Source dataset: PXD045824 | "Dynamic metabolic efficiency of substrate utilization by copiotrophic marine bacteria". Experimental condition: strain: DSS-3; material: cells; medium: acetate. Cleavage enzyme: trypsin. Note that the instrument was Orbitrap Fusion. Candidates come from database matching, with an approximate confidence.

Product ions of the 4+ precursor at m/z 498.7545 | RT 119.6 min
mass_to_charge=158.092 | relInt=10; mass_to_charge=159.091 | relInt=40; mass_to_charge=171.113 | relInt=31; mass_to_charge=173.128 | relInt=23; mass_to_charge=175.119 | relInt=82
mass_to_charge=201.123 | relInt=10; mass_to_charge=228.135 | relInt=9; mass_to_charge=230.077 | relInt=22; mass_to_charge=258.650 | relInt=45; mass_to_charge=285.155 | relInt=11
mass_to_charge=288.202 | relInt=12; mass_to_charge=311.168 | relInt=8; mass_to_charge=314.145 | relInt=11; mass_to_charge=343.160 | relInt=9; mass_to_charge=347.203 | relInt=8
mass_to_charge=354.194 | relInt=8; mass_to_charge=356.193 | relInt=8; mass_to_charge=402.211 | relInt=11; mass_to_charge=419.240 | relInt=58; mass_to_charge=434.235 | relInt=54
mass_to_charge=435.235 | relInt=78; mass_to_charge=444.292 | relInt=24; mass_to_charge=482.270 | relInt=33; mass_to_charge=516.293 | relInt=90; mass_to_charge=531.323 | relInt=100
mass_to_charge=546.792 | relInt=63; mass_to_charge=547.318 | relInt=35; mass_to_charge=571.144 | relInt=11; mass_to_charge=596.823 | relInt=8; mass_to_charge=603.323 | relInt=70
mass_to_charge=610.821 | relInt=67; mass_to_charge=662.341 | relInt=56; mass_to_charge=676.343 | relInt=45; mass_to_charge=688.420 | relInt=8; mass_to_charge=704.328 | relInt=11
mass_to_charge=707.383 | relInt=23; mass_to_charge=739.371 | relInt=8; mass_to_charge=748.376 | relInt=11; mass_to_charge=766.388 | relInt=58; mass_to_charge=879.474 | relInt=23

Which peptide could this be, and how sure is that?
GLNAQWTDGGLLYSPPFR
Match confidence: very high, 99%

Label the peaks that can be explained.
158.09 -> y1-NH3; 159.09 -> Imm-W; 171.11 -> b2; 175.12 -> y1; 228.14 -> internal LN; 230.08 -> internal DGG; 258.65 -> y4++; 285.16 -> b3; 314.15 -> internal NAQ; 343.16 -> internal DGGL; 356.19 -> b4; 402.21 -> y3-NH3; 419.24 -> y3; 516.29 -> y4; 603.32 -> y5; 748.38 -> y6-H2O; 766.39 -> y6; 879.47 -> y7

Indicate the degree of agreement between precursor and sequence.
m/z calculated: 498.7548. Resulting error: -0.6 ppm.

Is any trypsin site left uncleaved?
No missed sites.

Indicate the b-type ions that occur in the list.
b2, b3 and b4.

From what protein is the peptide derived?
Glutamate/glutamine/aspartate/asparagine ABC transporter, periplasmic substrate-binding protein (SPO0519, Q5LW24, Ruegeria pomeroyi), residues 363 to 380.